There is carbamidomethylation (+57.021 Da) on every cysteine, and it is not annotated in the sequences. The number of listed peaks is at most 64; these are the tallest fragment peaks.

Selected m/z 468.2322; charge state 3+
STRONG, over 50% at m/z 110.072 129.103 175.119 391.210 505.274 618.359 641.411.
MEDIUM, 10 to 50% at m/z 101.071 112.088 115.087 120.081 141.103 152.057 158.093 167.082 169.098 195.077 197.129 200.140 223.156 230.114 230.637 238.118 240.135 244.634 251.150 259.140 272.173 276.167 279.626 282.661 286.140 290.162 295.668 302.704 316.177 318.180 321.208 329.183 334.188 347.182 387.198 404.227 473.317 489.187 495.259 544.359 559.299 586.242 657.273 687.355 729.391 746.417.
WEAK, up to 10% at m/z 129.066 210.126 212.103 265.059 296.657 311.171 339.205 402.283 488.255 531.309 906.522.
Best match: HLT[Phospho]GPAQLTQTR
How sure: 0.99
Also possible: n/a
Modified residues: phosphorylation on T3
Formula: C56H96N19O21P
Theoretical neutral mass: 1401.6766 Da
Precursor error: -1.3 ppm
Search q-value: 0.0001
Taxon: Neurospora crassa
Fragment ions: y1 = 175.119, y2 = 276.167, y3 = 404.227, y4 = 505.274, y5 = 618.359, y6 = 746.417, b2 = 251.150, b4 = 489.187, b5 = 586.242, b6 = 657.273, y1-NH3 = 158.093, y2-NH3 = 259.140, y3-NH3 = 387.198, y6-NH3 = 729.391, b3-H3PO4 = 334.188, b4-H3PO4 = 391.210, b5-H3PO4 2+ = 244.634, b6-H3PO4 = 559.299, b7-H3PO4 = 687.355, a2 = 223.156, internal PA-CO = 141.103, internal PA = 169.098, internal TQ-H2O = 212.103, internal TQ = 230.114, imm Q = 101.071, imm H = 110.072, imm R-NH3 = 112.088

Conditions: Sample from Neurospora crassa. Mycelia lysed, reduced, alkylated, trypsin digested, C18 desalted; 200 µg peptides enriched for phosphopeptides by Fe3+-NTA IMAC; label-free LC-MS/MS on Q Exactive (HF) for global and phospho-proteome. Sample conditions: strain: FGSC 2489; genotype: wild type; medium: Vogel's salts, pre-grown on 2% sucrose; treatment: D-galacturonic acid + L-rhamnose; dose: 1 mM each; time: 2 minute; extract: IMAC phosphopeptide enrichment. Peptides were generated by digestion with trypsin.